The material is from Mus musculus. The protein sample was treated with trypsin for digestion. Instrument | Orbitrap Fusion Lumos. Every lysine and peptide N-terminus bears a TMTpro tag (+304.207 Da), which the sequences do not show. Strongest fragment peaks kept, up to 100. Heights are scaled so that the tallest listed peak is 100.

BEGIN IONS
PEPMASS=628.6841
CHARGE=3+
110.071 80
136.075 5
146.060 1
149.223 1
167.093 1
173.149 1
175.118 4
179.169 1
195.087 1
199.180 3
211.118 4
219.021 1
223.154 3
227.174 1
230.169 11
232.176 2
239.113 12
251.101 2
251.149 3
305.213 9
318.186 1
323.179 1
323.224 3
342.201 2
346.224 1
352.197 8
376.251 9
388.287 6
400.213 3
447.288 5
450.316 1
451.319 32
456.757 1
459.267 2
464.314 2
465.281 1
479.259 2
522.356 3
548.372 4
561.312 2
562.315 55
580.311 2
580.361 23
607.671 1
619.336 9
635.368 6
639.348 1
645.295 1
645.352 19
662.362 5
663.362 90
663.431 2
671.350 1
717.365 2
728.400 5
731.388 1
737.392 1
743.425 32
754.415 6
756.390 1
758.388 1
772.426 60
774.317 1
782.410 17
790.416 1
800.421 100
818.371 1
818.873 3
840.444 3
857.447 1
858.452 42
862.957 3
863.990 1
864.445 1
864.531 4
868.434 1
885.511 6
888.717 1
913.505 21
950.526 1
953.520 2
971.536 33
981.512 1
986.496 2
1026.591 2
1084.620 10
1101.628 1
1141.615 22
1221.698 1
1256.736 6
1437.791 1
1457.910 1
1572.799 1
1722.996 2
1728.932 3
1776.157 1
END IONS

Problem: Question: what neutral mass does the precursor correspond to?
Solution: It is 1883.030 Da, since (m/z − 1.00728) × 3 gives that value.

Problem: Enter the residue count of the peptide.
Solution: A total of 11 residues.

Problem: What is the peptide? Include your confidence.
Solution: AADTHLIDYEK
Confidence in the match: confident, 99%

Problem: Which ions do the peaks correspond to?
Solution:
ion	m/z
y1	451.319
y2	580.361
y3	743.425
y4	858.452
y5	971.536
y6	1084.620
b1	376.251
b2	447.288
b3	562.315
b4	663.362
b5	800.421
b6	913.505
b7	1026.591
b8	1141.615
b10++	717.365
y4-H2O	840.444
y5-H2O	953.520
b4-H2O	645.352
b5-H2O	782.410
a4	635.368
a5	772.426
a6	885.511
LI-CO internal	199.180
TH-CO internal	211.118
HL-CO internal	223.154
LI internal	227.174
TH internal	239.113
HL internal	251.149
LID internal	342.201
THL internal	352.197
THLI internal	465.281
HLID internal	479.259
Imm-H	110.071
Imm-Y	136.075
whole tag	305.213

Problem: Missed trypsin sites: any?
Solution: Count: 0.

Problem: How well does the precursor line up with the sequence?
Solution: Calc. m/z 628.6835, error +1.0 ppm.

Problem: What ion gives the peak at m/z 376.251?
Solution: m/z 376.251 represents b1, namely the first residue (A), charge 1+.

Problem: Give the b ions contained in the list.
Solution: b1, b2, b3, b4, b5, b6, b7, b8 and b10.